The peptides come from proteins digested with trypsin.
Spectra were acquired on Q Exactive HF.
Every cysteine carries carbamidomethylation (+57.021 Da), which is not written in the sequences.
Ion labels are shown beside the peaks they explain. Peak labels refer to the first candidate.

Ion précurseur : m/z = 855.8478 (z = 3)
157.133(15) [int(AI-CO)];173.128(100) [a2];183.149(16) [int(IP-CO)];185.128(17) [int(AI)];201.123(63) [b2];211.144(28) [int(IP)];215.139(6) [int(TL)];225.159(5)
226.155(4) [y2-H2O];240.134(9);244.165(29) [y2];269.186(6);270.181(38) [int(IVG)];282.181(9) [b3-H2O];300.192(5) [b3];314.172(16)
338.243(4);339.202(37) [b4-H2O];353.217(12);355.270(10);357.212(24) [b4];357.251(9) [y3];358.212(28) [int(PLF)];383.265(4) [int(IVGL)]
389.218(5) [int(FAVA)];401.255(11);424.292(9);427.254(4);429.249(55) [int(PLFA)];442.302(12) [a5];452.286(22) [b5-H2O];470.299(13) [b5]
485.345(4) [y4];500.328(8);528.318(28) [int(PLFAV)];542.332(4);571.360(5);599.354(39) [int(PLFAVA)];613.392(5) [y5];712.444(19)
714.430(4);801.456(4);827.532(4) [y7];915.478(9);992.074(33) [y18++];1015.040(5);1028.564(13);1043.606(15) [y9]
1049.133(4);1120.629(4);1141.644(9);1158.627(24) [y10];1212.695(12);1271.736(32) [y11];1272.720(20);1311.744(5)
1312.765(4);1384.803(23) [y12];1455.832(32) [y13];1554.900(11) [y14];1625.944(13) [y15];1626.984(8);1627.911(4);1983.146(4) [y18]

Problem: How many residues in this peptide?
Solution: 24 residues in total.

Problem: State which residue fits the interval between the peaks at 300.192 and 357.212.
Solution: The gap comes to 57.020. The residue that fits is glycine (G), residue mass 57.021.

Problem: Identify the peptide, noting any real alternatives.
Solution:
1) SIVGLIPLFAVAIIDSETLQKLPK [near certain, 99%]

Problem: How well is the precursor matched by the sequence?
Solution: Error +0.9 ppm vs. calculated m/z 855.8470.

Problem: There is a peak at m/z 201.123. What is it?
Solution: At m/z 201.123 the ion is b2, which denotes the first 2 residues (SI), charge 1+.